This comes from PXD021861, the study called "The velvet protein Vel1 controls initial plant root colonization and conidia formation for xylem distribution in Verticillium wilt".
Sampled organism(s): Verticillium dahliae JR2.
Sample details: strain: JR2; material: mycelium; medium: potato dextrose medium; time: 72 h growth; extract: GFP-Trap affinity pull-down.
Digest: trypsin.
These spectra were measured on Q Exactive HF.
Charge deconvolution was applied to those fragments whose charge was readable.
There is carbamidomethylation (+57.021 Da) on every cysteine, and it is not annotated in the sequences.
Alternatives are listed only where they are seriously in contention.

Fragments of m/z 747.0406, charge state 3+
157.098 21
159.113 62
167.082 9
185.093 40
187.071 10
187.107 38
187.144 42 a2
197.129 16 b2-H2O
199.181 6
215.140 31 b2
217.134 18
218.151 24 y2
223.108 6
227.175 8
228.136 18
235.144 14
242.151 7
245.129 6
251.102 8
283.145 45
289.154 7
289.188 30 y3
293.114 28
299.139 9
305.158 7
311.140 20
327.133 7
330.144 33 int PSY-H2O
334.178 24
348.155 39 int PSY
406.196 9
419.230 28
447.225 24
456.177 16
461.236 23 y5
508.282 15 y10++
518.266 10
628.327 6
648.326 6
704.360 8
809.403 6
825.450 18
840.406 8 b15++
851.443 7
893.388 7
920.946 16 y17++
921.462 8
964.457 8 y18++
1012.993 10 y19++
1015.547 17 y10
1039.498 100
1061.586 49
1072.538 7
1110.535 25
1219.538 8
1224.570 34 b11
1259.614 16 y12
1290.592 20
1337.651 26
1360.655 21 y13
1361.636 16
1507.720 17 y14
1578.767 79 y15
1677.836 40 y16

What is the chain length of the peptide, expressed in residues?
It has 21 residues.

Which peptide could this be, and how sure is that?
ITPSYVAFTEDGERLVGDAAK (90%)

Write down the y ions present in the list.
y2, y3, y5, y10, y12, y13, y14, y15, y16, y17, y18 and y19.

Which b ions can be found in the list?
b2, b11 and b15.

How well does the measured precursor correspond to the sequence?
m/z calculated: 747.0462. Resulting error: -7.5 ppm.